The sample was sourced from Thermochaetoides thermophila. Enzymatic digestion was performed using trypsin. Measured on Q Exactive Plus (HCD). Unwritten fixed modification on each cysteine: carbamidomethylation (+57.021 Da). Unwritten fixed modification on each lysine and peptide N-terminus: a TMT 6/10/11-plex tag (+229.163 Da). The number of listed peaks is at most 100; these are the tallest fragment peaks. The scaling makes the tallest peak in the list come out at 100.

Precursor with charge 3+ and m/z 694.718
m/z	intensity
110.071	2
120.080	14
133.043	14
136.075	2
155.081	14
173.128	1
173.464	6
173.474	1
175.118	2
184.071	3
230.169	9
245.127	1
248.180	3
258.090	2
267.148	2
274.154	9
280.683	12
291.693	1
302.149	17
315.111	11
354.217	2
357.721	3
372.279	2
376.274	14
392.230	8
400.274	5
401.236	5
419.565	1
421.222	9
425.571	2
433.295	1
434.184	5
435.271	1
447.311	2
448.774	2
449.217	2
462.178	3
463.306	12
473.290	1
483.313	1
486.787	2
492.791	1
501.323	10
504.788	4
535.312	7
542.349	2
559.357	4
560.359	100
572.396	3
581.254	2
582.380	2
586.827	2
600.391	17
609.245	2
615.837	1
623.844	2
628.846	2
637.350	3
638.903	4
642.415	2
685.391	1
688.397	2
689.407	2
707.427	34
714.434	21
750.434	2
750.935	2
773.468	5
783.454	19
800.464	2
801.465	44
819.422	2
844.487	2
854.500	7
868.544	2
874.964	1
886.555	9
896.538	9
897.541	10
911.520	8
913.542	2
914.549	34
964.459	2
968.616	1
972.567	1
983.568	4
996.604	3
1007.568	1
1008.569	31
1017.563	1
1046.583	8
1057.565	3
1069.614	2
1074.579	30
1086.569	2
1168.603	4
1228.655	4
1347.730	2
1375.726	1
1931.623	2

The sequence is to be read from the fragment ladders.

Since the precursor at m/z 694.718 has charge 3+, its neutral mass is 2081.132 Da.

The y ions, taken from the C-terminus, build up from water plus a proton (19.018):
y1 376.274: +357.256 = K(+229.16)
y2 463.306: +87.032 = S
y3 560.359: +97.053 = P
y4 707.427: +147.068 = F
y5 854.500: +147.073 = F
y6 911.520: +57.020 = G
y7 1008.569: +97.049 = P
y8 1168.603: +160.034 = C(+57.02)
From the last y ion to the whole peptide (MH+): 913.54 = a gap of unknown composition

With a proton (1.007) as the starting point, the b ladder from the N-terminus reads:
b2 400.274: +399.267 = a gap that fits A + V, or G + L/I, after taking off the terminal +229.16 (order open)
b3 501.323: +101.049 = T
b4 600.391: +99.068 = V
b5 714.434: +114.043 = N
b6 801.465: +87.031 = S
b7 914.549: +113.084 = L/I
b8 1074.579: +160.030 = C(+57.02)
b10 1228.655: +154.076 = a gap that fits G + P (order open)
b11 1375.726: +147.071 = F

What the steps support is <gap 399.267>TVNSLCPGFFPSK; they leave the rest open. Each L may be isoleucine.

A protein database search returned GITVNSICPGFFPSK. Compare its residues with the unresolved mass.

399.267: (+229.16)-GI, 399.268 by calculation
Whole peptide: calculated 2081.139 Da, measured 2081.132.

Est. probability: 99%
Explained peaks: 376.274 = y1; 463.306 = y2; 560.359 = y3; 280.683 = y3++; 707.427 = y4; 354.217 = y4++; 854.500 = y5; 911.520 = y6; 1008.569 = y7; 504.788 = y7++; 1168.603 = y8; 400.274 = b2; 501.323 = b3; 600.391 = b4; 714.434 = b5; 801.465 = b6; 914.549 = b7; 1074.579 = b8; 1228.655 = b10; 1375.726 = b11; 542.349 = y3-H2O; 483.313 = b3-H2O; 582.380 = b4-H2O; 783.454 = b6-H2O; 896.538 = b7-H2O; 372.279 = a2; 572.396 = a4; 773.468 = a6; 886.555 = a7; 1046.583 = a8; 1347.730 = a11; 155.081 = internal PG; 245.127 = internal FP; 258.090 = internal CP; 302.149 = internal PGF; 315.111 = internal CPG; 449.217 = internal PGFF; 462.178 = internal CPGF; 120.080 = imm(F); 133.043 = imm(C(cam)); 230.169 = whole tag; 897.541 = b7-H2O isotope